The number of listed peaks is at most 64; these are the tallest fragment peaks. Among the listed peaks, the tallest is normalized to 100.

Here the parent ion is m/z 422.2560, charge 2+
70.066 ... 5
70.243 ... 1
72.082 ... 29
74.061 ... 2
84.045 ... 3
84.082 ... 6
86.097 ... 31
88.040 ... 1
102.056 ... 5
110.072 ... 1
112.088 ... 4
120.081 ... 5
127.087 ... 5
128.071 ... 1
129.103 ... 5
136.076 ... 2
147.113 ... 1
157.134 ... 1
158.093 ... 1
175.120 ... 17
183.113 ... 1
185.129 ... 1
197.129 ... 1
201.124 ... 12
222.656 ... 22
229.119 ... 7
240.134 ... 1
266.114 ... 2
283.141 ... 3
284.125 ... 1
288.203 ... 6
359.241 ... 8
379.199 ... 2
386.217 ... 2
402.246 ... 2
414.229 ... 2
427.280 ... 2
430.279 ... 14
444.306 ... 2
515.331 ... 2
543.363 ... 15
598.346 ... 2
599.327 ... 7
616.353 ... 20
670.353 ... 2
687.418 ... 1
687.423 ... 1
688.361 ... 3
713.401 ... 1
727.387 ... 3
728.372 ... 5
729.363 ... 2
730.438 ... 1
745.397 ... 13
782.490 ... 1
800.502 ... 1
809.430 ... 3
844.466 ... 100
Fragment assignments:
y1 175.120
y2 288.203
y3 359.241
y4 430.279
y5 543.363
y1-17 158.093
b2-18 283.141
b2-17 284.125
a1 102.056
immonium E-18 84.045
immonium L/I 86.097
immonium R-17 112.088
Proposed sequence: EK[Carbamyl]LAALR [likely, 80%]; or [Carbamyl]-EKLAALR [unlikely, 10%]

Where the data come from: Species sampled: Enterobacter cloacae. Experimental condition: strain: ATCC 23355; material: cell lysate; extract: streptavidin enrichment of click-labelled proteins. Cleavage enzyme: trypsin. Instrument: Q Exactive Plus. The software merged each recognised isotope cluster into one peak at charge 1.